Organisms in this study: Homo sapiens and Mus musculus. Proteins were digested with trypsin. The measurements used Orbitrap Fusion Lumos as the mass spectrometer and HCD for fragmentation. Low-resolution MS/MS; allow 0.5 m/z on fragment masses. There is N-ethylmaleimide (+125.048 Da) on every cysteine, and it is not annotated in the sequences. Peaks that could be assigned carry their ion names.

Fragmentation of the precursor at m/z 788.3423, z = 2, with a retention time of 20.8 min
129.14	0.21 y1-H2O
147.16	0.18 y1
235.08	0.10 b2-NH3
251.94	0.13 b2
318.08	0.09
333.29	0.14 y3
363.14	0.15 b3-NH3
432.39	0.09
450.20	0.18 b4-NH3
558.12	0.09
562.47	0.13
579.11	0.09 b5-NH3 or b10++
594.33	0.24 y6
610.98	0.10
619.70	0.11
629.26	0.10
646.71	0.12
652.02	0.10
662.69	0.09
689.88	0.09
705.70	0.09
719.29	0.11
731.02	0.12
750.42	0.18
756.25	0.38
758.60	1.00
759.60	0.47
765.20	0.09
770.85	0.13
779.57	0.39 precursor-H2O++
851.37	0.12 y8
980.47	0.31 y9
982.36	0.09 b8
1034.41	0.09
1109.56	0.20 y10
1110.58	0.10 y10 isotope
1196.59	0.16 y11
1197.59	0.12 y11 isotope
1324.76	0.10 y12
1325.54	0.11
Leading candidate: NDKSEEEQSSSSVK + a sodium ion in place of a proton (+21.982 Da) (site open) - 90%
Taxon: Homo sapiens